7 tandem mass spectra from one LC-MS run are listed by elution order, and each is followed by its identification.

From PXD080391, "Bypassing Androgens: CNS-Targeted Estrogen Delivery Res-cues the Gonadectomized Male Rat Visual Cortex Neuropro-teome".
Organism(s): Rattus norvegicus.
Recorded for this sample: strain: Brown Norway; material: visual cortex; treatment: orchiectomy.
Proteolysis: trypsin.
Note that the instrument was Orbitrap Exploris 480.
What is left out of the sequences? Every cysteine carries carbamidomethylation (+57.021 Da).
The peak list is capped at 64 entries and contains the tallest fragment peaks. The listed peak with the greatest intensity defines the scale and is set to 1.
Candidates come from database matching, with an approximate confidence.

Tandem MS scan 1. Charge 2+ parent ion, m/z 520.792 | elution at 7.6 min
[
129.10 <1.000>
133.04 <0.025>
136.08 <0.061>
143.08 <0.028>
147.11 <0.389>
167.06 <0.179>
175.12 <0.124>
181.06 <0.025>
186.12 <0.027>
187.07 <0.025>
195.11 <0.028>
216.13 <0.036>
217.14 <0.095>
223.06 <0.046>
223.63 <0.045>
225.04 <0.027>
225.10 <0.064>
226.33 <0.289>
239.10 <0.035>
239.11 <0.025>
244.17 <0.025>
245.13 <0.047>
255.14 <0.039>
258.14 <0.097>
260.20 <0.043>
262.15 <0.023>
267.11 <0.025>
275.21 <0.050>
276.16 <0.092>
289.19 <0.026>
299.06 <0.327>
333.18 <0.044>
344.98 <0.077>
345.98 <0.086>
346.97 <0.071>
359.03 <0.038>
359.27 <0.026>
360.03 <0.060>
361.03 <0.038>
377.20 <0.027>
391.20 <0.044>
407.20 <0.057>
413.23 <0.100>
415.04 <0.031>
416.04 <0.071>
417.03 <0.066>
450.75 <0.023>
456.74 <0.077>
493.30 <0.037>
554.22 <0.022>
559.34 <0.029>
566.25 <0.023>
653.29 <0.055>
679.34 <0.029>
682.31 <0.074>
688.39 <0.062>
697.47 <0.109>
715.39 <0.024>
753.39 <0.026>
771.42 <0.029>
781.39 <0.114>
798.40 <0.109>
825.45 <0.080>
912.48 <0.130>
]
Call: KSHEAEVLK
Chance of being right: 99%
Precursor neutral mass: 1039.569 Da
Matched peaks: 147.11: y1, 260.20: y2, 359.27: y3, 559.34: y5, 688.39: y6, 825.45: y7, 413.23: y7(2+), 912.48: y8, 456.74: y8(2+), 216.13: b2, 682.31: b6, 781.39: b7, 391.20: b7(2+), 129.10: y1-H2O, 753.39: a7

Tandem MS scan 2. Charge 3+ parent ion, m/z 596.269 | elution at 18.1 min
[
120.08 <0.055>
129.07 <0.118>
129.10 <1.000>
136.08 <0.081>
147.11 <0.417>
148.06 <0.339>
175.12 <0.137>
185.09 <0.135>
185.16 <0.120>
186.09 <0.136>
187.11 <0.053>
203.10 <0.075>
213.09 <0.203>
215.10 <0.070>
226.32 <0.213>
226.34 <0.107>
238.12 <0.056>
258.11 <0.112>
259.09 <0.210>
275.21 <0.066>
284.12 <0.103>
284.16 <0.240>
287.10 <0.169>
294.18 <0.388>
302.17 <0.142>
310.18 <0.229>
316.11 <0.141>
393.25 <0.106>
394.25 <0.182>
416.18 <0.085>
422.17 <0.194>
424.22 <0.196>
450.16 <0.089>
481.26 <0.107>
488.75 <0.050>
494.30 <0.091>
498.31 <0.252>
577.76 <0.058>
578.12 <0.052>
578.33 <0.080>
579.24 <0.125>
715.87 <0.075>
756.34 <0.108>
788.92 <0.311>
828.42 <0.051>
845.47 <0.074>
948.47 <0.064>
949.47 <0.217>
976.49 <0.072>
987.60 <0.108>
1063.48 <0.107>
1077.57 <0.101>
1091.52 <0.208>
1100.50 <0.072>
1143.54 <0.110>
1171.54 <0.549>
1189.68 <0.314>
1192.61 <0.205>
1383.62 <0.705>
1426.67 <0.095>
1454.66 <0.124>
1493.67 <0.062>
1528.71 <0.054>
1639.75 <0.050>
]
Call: KGDDQNRQTGAPDAGQE
Chance of being right: 90%
Precursor neutral mass: 1785.785 Da
Matched peaks: 148.06: y1, 416.18: b4, 1100.50: b10, 1171.54: b11, 1383.62: b13, 1454.66: b14, 756.34: b15(2+), 1639.75: b16, 258.11: y2-H2O, 259.09: y2-NH3, 316.11: y3-NH3, 284.12: b3-NH3, 577.76: b11-NH3(2+), 1493.67: b15-H2O, 1143.54: a11, 1426.67: a14

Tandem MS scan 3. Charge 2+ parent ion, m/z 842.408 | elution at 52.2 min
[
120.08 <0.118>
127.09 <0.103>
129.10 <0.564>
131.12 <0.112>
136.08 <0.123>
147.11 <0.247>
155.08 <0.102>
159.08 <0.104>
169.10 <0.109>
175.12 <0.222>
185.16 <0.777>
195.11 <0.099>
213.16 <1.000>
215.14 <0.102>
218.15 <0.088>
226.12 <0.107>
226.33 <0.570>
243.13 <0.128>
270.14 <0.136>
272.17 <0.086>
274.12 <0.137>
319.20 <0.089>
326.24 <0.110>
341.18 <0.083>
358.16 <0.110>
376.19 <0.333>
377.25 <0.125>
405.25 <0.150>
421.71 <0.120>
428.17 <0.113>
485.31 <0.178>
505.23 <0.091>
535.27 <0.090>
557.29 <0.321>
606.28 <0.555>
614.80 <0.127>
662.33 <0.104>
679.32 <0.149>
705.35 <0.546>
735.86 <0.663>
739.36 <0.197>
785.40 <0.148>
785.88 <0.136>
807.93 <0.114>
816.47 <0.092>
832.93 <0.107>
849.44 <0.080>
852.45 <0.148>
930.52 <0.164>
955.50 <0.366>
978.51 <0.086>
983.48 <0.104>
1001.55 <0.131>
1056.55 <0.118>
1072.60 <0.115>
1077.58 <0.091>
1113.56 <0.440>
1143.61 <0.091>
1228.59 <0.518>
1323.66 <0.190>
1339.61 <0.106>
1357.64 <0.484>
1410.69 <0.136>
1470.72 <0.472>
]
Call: ICSPDKMIGFSETAK
Chance of being right: 90%
Precursor neutral mass: 1682.801 Da
Matched peaks: 147.11: y1, 218.15: y2, 319.20: y3, 535.27: y5, 739.36: y7, 852.45: y8, 983.48: y9, 1323.66: y12, 662.33: y12(2+), 1410.69: y13, 274.12: b2, 129.10: y1-H2O, 120.08: imm(F)

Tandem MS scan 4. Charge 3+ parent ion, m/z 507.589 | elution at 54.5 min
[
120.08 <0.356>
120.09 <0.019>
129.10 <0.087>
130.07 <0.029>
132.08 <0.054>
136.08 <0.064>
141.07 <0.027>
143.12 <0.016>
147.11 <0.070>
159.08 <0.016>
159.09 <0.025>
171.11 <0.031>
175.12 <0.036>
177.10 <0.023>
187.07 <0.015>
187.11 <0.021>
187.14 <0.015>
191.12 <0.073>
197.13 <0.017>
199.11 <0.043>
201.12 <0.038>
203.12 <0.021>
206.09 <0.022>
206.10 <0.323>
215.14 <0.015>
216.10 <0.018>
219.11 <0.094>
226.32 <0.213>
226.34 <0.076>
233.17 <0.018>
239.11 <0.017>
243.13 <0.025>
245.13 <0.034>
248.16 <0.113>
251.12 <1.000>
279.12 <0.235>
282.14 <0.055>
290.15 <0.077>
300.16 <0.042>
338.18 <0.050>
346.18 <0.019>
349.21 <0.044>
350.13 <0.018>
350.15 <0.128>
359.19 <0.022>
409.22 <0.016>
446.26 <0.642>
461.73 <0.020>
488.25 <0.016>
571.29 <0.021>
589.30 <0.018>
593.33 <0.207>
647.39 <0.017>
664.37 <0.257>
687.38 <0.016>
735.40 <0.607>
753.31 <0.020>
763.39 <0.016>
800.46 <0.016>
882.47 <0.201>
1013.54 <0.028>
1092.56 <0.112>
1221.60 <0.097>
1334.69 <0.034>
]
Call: ADIEGLMARPEYR
Chance of being right: 90%
Precursor neutral mass: 1519.745 Da
Matched peaks: 175.12: y1, 338.18: y2, 461.73: y7(2+), 1092.56: y9, 1221.60: y10, 1334.69: y11, 187.07: b2, 300.16: b3, 282.14: b3-H2O, 159.08: a2, 136.08: imm(Y)
Likely interfering peptide: MFAAFPTTK, charge 2, m/z 507.26; its peaks: 147.11: y1, 248.16: y2, 279.12: b2, 349.21: y3, 350.15: b3, 446.26: y4, 593.33: y5, 664.37: y6, 735.40: y7, 882.47: y8

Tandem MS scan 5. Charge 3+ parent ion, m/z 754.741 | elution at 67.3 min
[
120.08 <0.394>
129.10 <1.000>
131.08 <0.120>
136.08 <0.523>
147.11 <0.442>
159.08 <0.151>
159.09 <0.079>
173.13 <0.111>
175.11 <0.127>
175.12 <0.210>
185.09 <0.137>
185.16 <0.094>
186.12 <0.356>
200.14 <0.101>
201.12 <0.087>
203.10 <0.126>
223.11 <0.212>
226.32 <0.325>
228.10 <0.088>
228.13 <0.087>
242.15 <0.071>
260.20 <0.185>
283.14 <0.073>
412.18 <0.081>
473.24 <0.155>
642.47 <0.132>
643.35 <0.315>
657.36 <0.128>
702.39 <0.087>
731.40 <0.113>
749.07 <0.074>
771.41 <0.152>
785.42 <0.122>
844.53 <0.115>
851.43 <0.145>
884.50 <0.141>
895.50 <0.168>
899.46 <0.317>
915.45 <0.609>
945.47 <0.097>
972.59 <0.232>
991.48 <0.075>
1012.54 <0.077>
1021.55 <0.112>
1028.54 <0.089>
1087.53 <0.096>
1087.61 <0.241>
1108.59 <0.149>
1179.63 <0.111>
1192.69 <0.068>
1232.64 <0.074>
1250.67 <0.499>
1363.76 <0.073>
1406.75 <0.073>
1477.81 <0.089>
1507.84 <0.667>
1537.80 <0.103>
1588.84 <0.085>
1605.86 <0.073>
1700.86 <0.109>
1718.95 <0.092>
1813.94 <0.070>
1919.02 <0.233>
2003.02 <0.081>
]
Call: ASGKEALQNIYDQSDRLLIK
Chance of being right: 99%
Precursor neutral mass: 2261.201 Da
Matched peaks: 147.11: y1, 260.20: y2, 642.47: y5, 844.53: y7, 972.59: y8, 1087.61: y9, 1250.67: y10, 1363.76: y11, 1477.81: y12, 1605.86: y13, 1718.95: y14, 895.50: y15(2+), 1919.02: y16, 159.08: b2, 473.24: b5, 657.36: b7, 785.42: b8, 899.46: b9, 1012.54: b10, 945.47: b17(2+), 2003.02: b18, 129.10: y1-H2O, 1588.84: y13-NH3, 131.08: a2, 749.07: parent-NH3(3+), 136.08: imm(Y)

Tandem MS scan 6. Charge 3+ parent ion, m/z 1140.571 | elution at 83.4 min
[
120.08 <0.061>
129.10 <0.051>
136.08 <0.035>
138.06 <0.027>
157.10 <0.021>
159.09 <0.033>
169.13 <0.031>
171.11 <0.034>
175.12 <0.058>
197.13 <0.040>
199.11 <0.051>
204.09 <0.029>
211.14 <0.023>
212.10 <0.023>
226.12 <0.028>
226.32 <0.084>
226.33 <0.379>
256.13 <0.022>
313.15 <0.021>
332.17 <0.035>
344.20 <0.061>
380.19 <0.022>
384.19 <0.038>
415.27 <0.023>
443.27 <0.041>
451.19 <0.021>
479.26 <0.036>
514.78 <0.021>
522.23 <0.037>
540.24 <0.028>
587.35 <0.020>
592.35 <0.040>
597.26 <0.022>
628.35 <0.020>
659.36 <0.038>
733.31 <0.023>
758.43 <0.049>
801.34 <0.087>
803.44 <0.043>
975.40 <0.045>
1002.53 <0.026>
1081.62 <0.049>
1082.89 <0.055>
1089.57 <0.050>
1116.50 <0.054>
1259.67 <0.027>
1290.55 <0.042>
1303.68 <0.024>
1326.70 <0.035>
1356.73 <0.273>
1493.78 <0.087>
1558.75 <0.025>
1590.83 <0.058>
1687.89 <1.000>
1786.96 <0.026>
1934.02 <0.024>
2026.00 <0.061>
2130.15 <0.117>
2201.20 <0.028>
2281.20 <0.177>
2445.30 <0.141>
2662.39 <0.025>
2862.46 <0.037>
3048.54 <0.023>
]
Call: SSPTGGAGGSTDPFAPVFVPPHPGISGGLGGALSGASR
Chance of being right: 90%
Precursor neutral mass: 3418.691 Da
Matched peaks: 175.12: y1, 1002.53: y12, 1089.57: y13, 1259.67: y15, 1356.73: y16, 1493.78: y17, 1590.83: y18, 1687.89: y19, 1786.96: y20, 1934.02: y21, 2130.15: y23, 2201.20: y24, 2445.30: y26, 2862.46: y31, 975.40: b12, 1290.55: b15, 540.24: b7-H2O, 597.26: b8-H2O, 169.13: int PV-CO, 171.11: int GI, 197.13: int PV, 199.11: int PT, 256.13: int PTG, 313.15: int PTGG, 332.17: int PPH, 344.20: int PVF, 384.19: int PTGGA, 443.27: int PVFV, 659.36: int PFAPVF, 120.08: imm(F)

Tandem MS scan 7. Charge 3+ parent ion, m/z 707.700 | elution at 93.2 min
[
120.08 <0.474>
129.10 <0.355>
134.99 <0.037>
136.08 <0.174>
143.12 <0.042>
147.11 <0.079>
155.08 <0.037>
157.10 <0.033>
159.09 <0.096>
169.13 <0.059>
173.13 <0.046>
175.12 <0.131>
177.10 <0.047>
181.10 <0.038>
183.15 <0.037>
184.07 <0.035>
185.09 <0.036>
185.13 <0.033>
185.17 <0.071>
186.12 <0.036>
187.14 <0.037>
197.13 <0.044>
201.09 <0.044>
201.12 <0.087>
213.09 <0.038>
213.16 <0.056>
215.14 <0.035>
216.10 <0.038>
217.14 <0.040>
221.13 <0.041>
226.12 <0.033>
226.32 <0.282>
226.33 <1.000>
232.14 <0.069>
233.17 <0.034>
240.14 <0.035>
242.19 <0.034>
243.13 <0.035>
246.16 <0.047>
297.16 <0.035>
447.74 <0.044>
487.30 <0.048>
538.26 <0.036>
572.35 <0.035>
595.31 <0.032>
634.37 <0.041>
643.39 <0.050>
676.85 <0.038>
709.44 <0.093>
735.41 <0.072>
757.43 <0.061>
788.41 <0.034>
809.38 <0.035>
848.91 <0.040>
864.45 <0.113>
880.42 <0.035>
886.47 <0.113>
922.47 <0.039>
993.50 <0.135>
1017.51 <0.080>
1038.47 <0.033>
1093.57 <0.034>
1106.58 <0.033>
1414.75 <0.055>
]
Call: INSVSSGLAEADLETFLQAR
Chance of being right: 90%
Precursor neutral mass: 2120.078 Da
Matched peaks: 175.12: y1, 246.16: y2, 487.30: y4, 634.37: y5, 735.41: y6, 864.45: y7, 297.16: b3-H2O, 120.08: imm(F)